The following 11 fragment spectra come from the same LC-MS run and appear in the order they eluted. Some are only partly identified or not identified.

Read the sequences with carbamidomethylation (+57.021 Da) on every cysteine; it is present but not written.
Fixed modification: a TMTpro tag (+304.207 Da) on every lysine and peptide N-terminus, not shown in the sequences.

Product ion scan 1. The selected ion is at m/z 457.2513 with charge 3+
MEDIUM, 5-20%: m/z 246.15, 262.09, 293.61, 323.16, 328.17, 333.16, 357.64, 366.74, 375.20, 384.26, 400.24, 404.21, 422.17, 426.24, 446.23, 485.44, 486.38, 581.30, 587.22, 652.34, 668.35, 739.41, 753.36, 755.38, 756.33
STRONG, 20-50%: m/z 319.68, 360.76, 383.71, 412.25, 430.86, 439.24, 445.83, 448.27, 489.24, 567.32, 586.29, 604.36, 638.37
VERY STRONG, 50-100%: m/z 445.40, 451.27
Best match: VYAQGTAAER
Posterior probability: 99%
Molecular formula: C53[13C]7H97N15[15N]2O19
Matched intensity: 32%
Assignments: prec-H2O³⁺ 451.27 | y6 604.36 | b3 638.37 | b2 567.32 | b5²⁺ 412.25 | b7-H2O²⁺ 489.24 | y4 446.23 | y3 375.20 | b1 404.21 | y7²⁺ 366.74

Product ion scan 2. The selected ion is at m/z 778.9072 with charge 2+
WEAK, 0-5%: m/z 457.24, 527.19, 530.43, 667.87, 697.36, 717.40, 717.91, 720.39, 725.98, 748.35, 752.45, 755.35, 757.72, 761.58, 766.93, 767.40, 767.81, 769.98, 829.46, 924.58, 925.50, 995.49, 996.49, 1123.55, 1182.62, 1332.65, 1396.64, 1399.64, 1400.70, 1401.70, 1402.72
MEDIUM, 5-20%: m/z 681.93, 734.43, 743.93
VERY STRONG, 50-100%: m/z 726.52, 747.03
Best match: EM(ox)FGIENVAAR
Posterior probability: 90%
Molecular formula: C61[13C]7H110N16[15N]2O21S
Matched intensity: 3%
Assignments: b4-H2O 767.40 | y7-NH3 755.35 | prec-H2O²⁺ 769.98

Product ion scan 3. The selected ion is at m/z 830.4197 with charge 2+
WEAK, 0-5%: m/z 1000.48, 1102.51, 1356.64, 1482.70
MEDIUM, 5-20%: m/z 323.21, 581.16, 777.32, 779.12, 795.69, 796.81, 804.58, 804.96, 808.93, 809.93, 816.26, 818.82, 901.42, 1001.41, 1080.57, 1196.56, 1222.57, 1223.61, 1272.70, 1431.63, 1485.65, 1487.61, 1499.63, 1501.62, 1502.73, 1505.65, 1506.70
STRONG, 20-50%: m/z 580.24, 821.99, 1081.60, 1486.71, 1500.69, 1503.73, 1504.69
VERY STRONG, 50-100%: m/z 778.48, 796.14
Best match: CDASYVTGLVDR
Posterior probability: 90%
Molecular formula: C64[13C]7H115N17[15N]2O24S
Matched intensity: 9%
Assignments: b2 580.24 | y10 1080.57 | b2 isotope 581.16 | b11 1485.65 | b5 901.42 | b6 1000.48

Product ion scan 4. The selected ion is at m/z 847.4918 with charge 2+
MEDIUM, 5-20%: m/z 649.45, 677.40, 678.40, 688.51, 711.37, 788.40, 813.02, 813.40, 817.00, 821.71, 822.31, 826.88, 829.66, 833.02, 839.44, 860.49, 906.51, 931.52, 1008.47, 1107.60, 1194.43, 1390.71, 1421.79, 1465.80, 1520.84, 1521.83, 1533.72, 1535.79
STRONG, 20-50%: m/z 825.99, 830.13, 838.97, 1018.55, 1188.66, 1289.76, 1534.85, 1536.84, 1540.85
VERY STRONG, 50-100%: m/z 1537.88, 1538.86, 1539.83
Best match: TTGLSAATVSNIVR
Posterior probability: 60%
Assignments: b11-H2O 1289.76 | prec-H2O²⁺ 838.97 | b4 677.40 | prec-NH3²⁺ 839.44 | b7 906.51 | a4 649.45 | y7 788.40

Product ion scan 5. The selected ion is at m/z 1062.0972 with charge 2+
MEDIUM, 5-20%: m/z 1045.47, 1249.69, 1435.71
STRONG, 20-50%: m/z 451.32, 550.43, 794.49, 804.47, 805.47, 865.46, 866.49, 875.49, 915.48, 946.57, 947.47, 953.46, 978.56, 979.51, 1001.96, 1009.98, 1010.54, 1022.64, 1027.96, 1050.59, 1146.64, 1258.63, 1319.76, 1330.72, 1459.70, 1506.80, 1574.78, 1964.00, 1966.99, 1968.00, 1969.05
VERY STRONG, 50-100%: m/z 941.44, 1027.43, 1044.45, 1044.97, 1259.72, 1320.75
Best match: AEIADAAQALAEDVK
Posterior probability: 99%
Molecular formula: C80[13C]14H157N19[15N]4O31
Matched intensity: 24%
Assignments: b5 804.47 | y5 865.46 | y10 1319.76 | y1 451.32 | y2 550.43 | y4 794.49 | b7 946.57 | b6 875.49 | y6 978.56 | b10 1258.63 | y5 isotope 866.49

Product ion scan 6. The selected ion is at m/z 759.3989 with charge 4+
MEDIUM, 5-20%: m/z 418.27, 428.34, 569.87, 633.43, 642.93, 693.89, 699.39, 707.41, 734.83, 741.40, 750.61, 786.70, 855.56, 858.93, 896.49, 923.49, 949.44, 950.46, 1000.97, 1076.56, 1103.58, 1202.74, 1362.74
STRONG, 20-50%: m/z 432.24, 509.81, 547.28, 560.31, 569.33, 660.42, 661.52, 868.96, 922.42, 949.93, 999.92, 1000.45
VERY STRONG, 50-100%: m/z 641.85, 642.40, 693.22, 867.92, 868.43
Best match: LPLSGTYTYPDSAGGGVTAYVIDTGVR
Posterior probability: 90%
Molecular formula: C130[13C]7H213N31[15N]2O44
Matched intensity: 40%
Assignments: y18²⁺ 868.43 | y6-H2O 642.40 | y20²⁺ 1000.45 | y4 432.24 | y8 922.42 | y6 660.42 | y5 547.28 | y19²⁺ 949.93 | y10-H2O 1076.56 | y18-H2O²⁺ 858.93 | b6-H2O or b14-H2O²⁺ 855.56 | y8 isotope 923.49 | y7-H2O 741.40 | b1 418.27

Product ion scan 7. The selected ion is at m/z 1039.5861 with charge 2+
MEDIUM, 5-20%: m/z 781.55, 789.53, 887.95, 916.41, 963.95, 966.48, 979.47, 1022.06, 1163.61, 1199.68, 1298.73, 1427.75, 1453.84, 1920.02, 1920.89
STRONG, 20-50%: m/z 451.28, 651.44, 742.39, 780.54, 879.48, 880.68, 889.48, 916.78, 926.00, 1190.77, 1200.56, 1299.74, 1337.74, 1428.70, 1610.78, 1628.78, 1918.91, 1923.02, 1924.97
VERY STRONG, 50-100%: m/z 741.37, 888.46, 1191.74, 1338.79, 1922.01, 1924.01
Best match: SFSDFPTIVESIK
Posterior probability: 99%
Molecular formula: C84[13C]14H154N16[15N]4O28
Matched intensity: 39%
Assignments: b4 741.37 | b5 888.46 | y8 1190.77 | b5 isotope 889.48 | y1 451.28 | b4 isotope 742.39 | y9 1337.74 | y5 879.48 | y3 651.44 | y4 780.54 | b8 1199.68 | b9 1298.73 | b10 1427.75

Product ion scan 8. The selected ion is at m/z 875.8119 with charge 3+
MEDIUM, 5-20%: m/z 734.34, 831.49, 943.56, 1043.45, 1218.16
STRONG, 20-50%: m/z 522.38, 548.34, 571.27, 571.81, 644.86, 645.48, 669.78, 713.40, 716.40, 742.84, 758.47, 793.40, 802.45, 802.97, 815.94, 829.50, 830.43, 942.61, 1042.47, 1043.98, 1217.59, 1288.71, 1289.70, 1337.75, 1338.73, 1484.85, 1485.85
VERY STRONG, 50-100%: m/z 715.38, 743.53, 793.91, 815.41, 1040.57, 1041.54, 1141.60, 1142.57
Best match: SGVPLALGSDSPVTPLDPWGTVR
Posterior probability: 99%
Molecular formula: C112[13C]7H190N28[15N]2O36
Matched intensity: 62%
Assignments: y9 1040.57 | y10 1141.60 | y9 isotope 1041.54 | y10 isotope 1142.57 | b14²⁺ 793.91 | y6 715.38 | b11 1288.71 | b11 isotope 1289.70 | b13²⁺ 742.84 | b3 548.34 | b11²⁺ 644.86 | y10²⁺ 571.27 | y12²⁺ 669.78 | y7 830.43 | y6 isotope 716.40 | b7 942.61 | b13 1484.85 | b6 829.50 | y12 1337.75 | b5 758.47 | y7 isotope 831.49 | y8 943.56

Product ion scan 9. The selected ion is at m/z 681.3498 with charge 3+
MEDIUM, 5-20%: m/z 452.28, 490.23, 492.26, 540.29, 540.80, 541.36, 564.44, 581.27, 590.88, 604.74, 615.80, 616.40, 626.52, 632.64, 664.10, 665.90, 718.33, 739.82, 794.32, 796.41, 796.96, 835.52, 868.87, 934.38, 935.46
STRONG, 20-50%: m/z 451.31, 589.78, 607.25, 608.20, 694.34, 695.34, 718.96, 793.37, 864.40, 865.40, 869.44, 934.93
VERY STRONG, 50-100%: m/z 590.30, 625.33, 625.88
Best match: LSGSEGPFVAVSDWMR
Posterior probability: 90%
Molecular formula: C85[13C]7H141N21[15N]2O27S
Matched intensity: 47%
Assignments: b10²⁺ 625.33 | b9²⁺ 590.30 | y7 864.40 | y5 694.34 | y4 607.25 | b15²⁺ 934.93 | y7 isotope 865.40 | y6 793.37 | y5 isotope 695.34 | b14²⁺ 869.44 | b8²⁺ 540.29 | b12²⁺ 718.33 | b6 835.52 | y3 492.26 | b11-H2O²⁺ 665.90

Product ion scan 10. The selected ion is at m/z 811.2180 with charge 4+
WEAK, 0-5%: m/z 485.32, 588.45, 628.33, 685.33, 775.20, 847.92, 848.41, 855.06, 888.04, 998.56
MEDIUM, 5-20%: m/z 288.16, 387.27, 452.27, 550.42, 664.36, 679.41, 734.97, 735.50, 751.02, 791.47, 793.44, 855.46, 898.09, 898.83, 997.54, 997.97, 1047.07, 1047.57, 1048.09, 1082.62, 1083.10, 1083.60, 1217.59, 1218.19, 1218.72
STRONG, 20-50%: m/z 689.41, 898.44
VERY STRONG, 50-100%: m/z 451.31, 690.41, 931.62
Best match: VIAPANVDLGDVLIDALVANGVEEVK
Posterior probability: 60%
Assignments: y1 451.31 | b18²⁺ 1047.07 | b19²⁺ 1083.10 | y2 550.42 | b22²⁺ 1218.19 | y1 isotope 452.27 | b17²⁺ 997.97 | b13²⁺ or y4-NH3 791.47 | b12²⁺ 734.97 | y3 679.41 | b7²⁺ 485.32 | b3 588.45 | b4 685.33 | b14²⁺ 847.92

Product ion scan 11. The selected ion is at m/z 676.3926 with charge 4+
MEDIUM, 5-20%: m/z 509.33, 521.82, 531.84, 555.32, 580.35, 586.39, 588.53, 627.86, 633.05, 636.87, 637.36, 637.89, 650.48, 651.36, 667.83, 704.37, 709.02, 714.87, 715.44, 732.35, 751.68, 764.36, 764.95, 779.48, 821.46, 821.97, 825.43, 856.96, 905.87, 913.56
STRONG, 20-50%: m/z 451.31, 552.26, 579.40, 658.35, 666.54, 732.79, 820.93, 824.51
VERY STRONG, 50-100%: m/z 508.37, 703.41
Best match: SPDVPIEETVGVLAELVAAGK
Posterior probability: 99%
Molecular formula: C109[13C]14H206N24[15N]4O38
Matched intensity: 53%
Assignments: y2 508.37 | b4 703.41 | y1 451.31 | y3 579.40 | b13²⁺ 820.93 | y11²⁺ 666.54 | b11²⁺ 714.87 | y2 isotope 509.33 | b6 913.56 | b12²⁺ 764.36 | b4 isotope 704.37 | y4 650.48 | y9²⁺ 588.53 | y3 isotope 580.35 | y4 isotope 651.36

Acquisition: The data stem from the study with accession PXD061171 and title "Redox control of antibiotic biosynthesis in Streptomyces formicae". The sample is from Streptomyces formicae. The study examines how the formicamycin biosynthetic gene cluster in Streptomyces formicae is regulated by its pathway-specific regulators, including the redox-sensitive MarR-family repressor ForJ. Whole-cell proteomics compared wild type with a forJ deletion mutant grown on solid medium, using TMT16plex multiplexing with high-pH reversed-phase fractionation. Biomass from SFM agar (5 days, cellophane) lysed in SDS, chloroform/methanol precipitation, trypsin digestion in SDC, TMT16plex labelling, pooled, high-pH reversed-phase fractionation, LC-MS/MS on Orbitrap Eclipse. Conditions of this sample: material: whole-cell biomass; medium: SFM agar; time: 5 days growth. The proteins underwent trypsin digestion. The peptide ions were fragmented by CID; the mass spectrometer was Orbitrap Eclipse. Expect fragment mass errors of up to 0.5 m/z.